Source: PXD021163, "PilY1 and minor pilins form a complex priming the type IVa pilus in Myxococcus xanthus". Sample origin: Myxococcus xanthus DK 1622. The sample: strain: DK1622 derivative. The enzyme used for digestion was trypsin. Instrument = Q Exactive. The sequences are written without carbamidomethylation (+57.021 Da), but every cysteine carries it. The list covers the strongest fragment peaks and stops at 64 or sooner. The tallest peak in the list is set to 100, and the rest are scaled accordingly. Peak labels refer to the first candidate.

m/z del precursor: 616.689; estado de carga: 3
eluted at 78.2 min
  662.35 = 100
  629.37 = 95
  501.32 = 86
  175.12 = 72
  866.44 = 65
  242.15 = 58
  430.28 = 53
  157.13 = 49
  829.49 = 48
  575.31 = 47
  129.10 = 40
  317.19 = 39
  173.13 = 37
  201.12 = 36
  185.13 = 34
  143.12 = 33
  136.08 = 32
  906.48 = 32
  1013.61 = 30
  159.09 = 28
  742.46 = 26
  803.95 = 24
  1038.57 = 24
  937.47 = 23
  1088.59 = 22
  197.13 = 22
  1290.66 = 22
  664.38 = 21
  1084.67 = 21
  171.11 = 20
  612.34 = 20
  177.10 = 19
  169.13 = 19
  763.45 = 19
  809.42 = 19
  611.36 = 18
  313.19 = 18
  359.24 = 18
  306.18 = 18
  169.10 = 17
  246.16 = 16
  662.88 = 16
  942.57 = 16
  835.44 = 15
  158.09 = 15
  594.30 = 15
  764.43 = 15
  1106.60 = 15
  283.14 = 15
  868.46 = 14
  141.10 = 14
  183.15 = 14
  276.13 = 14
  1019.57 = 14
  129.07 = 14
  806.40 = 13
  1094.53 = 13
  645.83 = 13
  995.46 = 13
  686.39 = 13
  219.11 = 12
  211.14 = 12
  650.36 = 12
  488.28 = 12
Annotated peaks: 175.12 = y1 +R | 246.16 = y2 +A | 317.19 = y3 +A | 430.28 = y4 +L | 501.32 = y5 +A | 629.37 = y6 +Q | 742.46 = y7 +L | 829.49 = y8 +S | 942.57 = y9 +L | 1013.61 = y10 +A | 611.36 = y12(2+) +HA | 803.95 = y16(2+) | 129.07 = b2 +AG | 242.15 = b3 +L | 835.44 = b9 | 906.48 = b10 +A | 1019.57 = b11 +L | 1106.60 = b12 +S | 158.09 = y1-NH3 | 612.34 = y6-NH3 | 1088.59 = b12-H2O | 157.13 = int AL-CO | 173.13 = int LS-CO | 185.13 = int AL | 201.12 = int LS | 313.19 = int LQA
Sequences that fit: {"AGLGTLNHAALSLQALAAR": 0.99}
Modifications: none | Molecular formula: C80H138N26O24 | Share of listed intensity explained: 51% | Bond coverage: 13 of 18 | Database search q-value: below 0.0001 | Measured neutral mass: 1847.045 Da | Order taken from the database: A1-G2, G4-N7, H8-A9
Apparently also in the isolation window: IGAVHSVVFAGFSSEALR [z=3] - 171.11 = b2 | 359.24 = y3 | 488.28 = y4 | 575.31 = y5 | 662.35 = y6 | 664.38 = b7 | 763.45 = b8 | 809.42 = y7 | 866.44 = y8 | 937.47 = y9 | 1038.57 = b11